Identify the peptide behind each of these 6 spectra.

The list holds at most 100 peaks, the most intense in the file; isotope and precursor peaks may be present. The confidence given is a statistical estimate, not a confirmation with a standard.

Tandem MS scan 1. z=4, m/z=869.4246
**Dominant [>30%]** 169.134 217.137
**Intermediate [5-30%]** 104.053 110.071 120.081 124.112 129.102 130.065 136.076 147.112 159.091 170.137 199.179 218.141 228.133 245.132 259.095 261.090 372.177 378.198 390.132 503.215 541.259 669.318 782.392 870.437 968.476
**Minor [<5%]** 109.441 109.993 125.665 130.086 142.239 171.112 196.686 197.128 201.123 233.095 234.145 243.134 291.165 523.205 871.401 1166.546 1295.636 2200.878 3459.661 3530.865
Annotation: 104.053 (immonium M); 110.071 (immonium H); 129.102 (y1-H2O); 130.086 (y1-NH3); 136.076 (immonium Y); 147.112 (y1); 159.091 (immonium W); 171.112 (internal-IG); 217.137 (a2); 218.141 (a2 iso1); 228.133 (internal-IN); 233.095 (internal-ME-CO); 234.145 (y2); 243.134 (internal-EL); 245.132 (b2); 261.090 (internal-ME); 291.165 (y3); 372.177 (internal-EEL); 378.198 (y4); 390.132 (internal-MEE); 503.215 (b4); 541.259 (y5); 669.318 (y7); 782.392 (y8); 968.476 (y9)
Best match: IMEELINYHSVDIQWGNHDVLWIGAYSGSK - 90%
Modifications: none; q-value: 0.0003; Species: Bacillus subtilis

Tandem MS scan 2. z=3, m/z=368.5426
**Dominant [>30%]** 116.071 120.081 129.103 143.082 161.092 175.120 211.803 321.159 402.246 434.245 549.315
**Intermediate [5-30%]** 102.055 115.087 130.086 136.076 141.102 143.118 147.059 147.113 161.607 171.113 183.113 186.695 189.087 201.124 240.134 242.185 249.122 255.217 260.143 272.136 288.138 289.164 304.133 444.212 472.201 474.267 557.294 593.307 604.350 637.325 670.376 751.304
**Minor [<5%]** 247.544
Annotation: 102.055 (immonium E); 129.103 (y1-H2O); 130.086 (y1-NH3); 147.113 (y1); 242.185 (b2); 304.133 (y2-NH3); 321.159 (y2); 434.245 (y3); 444.212 (internal-KEEG); 557.294 (b5); 604.350 (y5); 670.376 (b6)
Best match: LKEEGLLC[+71.0371]K - 90%
Species: Bacillus subtilis

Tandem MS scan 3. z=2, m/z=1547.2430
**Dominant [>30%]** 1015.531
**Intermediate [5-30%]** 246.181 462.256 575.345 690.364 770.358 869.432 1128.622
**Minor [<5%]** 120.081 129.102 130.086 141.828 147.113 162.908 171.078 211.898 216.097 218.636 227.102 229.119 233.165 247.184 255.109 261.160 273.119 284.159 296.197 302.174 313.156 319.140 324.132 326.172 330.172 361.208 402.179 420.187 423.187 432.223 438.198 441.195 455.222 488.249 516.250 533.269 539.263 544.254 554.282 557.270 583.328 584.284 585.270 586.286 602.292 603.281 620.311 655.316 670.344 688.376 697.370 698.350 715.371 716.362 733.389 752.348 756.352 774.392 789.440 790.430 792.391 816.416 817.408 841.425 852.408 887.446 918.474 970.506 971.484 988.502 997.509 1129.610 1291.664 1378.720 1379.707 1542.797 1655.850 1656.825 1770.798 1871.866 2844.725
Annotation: 120.081 (immonium F); 129.102 (y1-H2O); 130.086 (y1-NH3); 147.113 (y1); 216.097 (internal-NT); 227.102 (internal-PE); 229.119 (internal-EV); 233.165 (a2); 246.181 (y2); 247.184 (y2 iso1); 255.109 (internal-GNT-H2O); 261.160 (b2); 273.119 (internal-GNT); 319.140 (internal-FGN); 326.172 (internal-PEV); 361.208 (y3); 420.187 (internal-FGNT); 432.223 (b4); 441.195 (internal-PEVD); 462.256 (y4); 516.250 (b5-NH3); 533.269 (b5); 554.282 (internal-PEVDL); 575.345 (y5); 602.292 (b6-H2O); 603.281 (b6-NH3); 620.311 (b6); 690.364 (y6); 715.371 (b7-H2O); 716.362 (b7-NH3); 733.389 (b7); 789.440 (y7); 816.416 (b8-H2O); 817.408 (b8-NH3); 887.446 (b9-H2O); 918.474 (y8); 988.502 (b10-H2O); 997.509 (y9-H2O); 1015.531 (y9); 1128.622 (y10); 1291.664 (y11); 1378.720 (y12); 1655.850 (y14); 1871.866 (y16)
Best match: LFGNTSITATSETDNYSYIPEVDLTDVK - 99%
Modifications: none; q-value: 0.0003; Species: Bacillus subtilis

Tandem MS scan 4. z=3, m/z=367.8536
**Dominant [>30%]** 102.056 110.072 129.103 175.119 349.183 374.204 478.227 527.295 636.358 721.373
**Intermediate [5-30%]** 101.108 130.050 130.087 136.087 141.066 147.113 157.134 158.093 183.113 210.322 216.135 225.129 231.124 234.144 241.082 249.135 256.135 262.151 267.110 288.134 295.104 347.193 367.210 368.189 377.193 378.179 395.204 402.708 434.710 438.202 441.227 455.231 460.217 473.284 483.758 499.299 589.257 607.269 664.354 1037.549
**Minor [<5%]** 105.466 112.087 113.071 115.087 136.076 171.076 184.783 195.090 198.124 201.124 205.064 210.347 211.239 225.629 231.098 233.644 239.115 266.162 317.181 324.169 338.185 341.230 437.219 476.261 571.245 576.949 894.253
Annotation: 101.108 (immonium K); 102.056 (immonium E); 110.072 (immonium H); 112.087 (immonium R-NH3); 129.103 (y1-H2O); 130.087 (y1-NH3); 147.113 (y1); 157.134 (a2); 216.135 (y2-H2O); 234.144 (y2); 256.135 (y5-CH4SO 2+); 288.134 (y5 2+); 317.181 (y3-CH4SO); 324.169 (b6-NH3 2+); 341.230 (b3); 374.204 (y4-CH4SO); 434.710 (b8 2+); 438.202 (y4); 478.227 (b9 2+); 499.299 (a5); 527.295 (b5); 636.358 (a6); 664.354 (b6); 721.373 (b7)
Best match: AIRGEHGM(ox)SK - 99%
Modifications: oxidation on M8; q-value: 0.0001; Species: Bacillus subtilis

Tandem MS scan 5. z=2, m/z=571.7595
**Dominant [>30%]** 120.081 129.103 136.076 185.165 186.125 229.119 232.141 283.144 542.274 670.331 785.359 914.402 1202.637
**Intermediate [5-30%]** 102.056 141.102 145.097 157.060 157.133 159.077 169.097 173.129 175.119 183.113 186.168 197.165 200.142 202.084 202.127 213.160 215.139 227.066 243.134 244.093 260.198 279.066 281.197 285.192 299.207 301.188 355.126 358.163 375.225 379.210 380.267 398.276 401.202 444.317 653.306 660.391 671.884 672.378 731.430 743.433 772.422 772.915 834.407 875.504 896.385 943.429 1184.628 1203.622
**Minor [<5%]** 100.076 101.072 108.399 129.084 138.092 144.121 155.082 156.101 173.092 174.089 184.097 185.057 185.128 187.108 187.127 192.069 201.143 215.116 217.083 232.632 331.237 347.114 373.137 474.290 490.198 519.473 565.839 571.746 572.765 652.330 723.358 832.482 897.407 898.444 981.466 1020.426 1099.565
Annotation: 101.072 (immonium Q); 102.056 (immonium E); 120.081 (immonium F); 136.076 (immonium Y); 175.119 (y1); 215.116 (y2-NH3); 229.119 (b2); 232.141 (y2); 355.126 (internal-EDQ-H2O); 358.163 (b3); 373.137 (internal-EDQ); 379.210 (y3); 542.274 (y4); 653.306 (y5-NH3); 670.331 (y5); 785.359 (y6); 896.385 (y7-H2O); 914.402 (y7)
Best match: DLEDQYFGR - 99%
Modifications: none; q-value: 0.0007; Species: Bacillus subtilis

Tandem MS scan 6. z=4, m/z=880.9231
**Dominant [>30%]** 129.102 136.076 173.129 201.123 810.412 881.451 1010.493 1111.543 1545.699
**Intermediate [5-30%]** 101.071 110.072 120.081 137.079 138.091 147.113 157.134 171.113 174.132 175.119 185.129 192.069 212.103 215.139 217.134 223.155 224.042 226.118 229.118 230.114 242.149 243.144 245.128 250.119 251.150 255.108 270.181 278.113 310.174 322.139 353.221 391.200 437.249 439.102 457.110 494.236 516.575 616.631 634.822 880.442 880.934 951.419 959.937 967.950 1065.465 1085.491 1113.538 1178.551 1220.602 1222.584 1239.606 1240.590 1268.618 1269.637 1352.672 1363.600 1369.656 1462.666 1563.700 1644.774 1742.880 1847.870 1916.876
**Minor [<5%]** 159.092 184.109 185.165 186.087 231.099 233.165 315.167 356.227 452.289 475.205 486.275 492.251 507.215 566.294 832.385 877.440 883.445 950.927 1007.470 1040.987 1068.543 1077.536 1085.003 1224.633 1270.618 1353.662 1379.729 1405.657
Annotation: 101.071 (immonium Q); 110.072 (immonium H); 120.081 (immonium F); 136.076 (immonium Y); 137.079 (immonium Y iso1); 157.134 (internal-AL-CO); 171.113 (internal-LG); 173.129 (internal-VT-CO); 174.132 (internal-VT-CO iso1); 175.119 (y1); 185.129 (internal-AL); 186.087 (internal-NA); 201.123 (internal-VT); 212.103 (internal-QT-H2O); 217.134 (internal-PF-CO); 223.155 (a2); 229.118 (internal-EV); 230.114 (internal-QT); 231.099 (internal-TE); 242.149 (internal-LQ); 245.128 (internal-PF); 251.150 (b2); 315.167 (internal-TVN); 322.139 (internal-ASY); 437.249 (y3); 494.236 (b5); 566.294 (y4); 616.631 (b17 3+); 810.412 (y6); 877.440 (b8); 967.950 (b18 2+); 1010.493 (y8); 1040.987 (b19-NH3 2+); 1085.003 (b20 2+); 1111.543 (y9); 1222.584 (y10-NH3); 1239.606 (y10); 1352.672 (y11); 1363.600 (b12); 1462.666 (b13); 1545.699 (b14-H2O); 1563.700 (b14); 1644.774 (b15-H2O); 1847.870 (b17); 1916.876 (b18-H2O)
Best match: HLGADVHFENNEVTVNASYALQTEAPFEYVR - 99%
Modifications: none; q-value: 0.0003; Species: Bacillus subtilis

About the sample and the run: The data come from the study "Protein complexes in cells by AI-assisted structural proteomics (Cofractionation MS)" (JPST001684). Species of origin: Bacillus subtilis subsp. subtilis str. 168. For digestion, trypsin was used. Spectra were acquired on Q Exactive.